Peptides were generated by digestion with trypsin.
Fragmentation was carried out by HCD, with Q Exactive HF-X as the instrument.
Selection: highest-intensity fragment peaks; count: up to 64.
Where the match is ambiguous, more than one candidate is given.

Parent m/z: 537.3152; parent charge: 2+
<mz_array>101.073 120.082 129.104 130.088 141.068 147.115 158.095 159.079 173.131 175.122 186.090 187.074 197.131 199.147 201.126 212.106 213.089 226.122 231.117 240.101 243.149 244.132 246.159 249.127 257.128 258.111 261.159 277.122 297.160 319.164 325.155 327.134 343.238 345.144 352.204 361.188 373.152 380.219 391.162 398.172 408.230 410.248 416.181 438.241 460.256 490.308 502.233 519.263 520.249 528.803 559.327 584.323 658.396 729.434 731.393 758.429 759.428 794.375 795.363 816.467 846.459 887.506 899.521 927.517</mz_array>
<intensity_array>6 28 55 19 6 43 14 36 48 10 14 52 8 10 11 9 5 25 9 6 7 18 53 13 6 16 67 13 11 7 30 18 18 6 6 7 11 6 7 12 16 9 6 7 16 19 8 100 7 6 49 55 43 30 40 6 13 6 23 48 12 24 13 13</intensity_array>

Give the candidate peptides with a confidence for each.
RALQDFPVK - confident, 99%

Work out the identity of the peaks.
[(101.073, "imm. Q"), (120.082, "imm. F"), (129.104, "y1-H2O"), (130.088, "y1-NH3"), (147.115, "y1"), (343.238, "y3"), (490.308, "y4"), (528.803, "prec-NH3++"), (584.323, "b5"), (731.393, "b6"), (899.521, "a8"), (927.517, "b8")]

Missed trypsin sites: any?
Missed sites: 1, after R1.